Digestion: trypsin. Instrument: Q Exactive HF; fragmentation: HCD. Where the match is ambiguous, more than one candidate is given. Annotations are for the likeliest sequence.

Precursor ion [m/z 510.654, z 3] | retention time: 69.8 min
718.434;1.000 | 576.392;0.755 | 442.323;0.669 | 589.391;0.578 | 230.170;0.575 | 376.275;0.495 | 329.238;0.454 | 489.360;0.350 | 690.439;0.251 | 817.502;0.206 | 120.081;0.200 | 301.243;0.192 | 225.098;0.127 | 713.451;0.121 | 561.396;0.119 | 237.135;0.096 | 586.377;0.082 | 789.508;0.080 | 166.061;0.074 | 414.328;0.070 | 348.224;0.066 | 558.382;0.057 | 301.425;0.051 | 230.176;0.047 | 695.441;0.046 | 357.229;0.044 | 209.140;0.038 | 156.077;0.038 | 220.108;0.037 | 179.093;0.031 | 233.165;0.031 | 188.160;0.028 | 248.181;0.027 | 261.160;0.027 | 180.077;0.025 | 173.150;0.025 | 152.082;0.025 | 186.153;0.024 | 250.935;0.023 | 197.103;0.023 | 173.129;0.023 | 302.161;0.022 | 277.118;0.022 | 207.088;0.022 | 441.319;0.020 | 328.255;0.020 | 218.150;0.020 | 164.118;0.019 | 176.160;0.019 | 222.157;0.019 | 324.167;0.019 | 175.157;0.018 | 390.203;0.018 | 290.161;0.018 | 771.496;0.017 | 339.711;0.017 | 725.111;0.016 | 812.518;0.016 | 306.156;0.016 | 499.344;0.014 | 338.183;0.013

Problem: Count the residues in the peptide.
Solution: Number of residues: 9.

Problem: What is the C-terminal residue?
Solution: Lysine (K)

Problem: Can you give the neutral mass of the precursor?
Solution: Multiplying (m/z − 1.00728) by 3 gives a neutral mass of 1528.940 Da.

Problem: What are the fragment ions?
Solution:
| m/z | ion |
|---|---|
| 718.43 | b4 |
| 576.39 | y3 |
| 442.32 | b2 |
| 589.39 | b3 |
| 230.17 | cleaved tag |
| 376.28 | y1 |
| 329.24 | b1 |
| 489.36 | y2 |
| 690.44 | a4 |
| 817.50 | b5 |
| 120.08 | imm F |
| 301.24 | a1 |
| 225.10 | internal-HS |
| 713.45 | y4 |
| 561.40 | a3 |
| 237.14 | internal-VH |
| 789.51 | a5 |
| 414.33 | a2 |
| 348.22 | y4-H2O^2+ |
| 558.38 | y3-H2O |
| 695.44 | y4-H2O |
| 357.23 | y4^2+ |
| 209.14 | internal-VH-CO |
| 233.17 | internal-LF-CO |
| 261.16 | internal-LF |
| 197.10 | internal-HS-CO |
| 277.12 | internal-FE |
| 207.09 | internal-HS-H2O |
| 324.17 | internal-VHS |
| 390.20 | internal-LFE |
| 812.52 | y5 |
| 306.16 | internal-VHS-H2O |
| 338.18 | internal-HSL |

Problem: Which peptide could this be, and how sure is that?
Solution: (tmt)-VLFEVHSLK(tmt) [0.99]

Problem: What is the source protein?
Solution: Nuclear receptor-binding protein 2 (Nrbp2, Q91V36), residues 303 to 311.

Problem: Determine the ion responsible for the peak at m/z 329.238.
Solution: At m/z 329.238 the ion is b1, which denotes the first residue (V), charge 1+.

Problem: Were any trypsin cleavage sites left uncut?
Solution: None.

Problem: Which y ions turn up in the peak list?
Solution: y1, y2, y3, y4 and y5.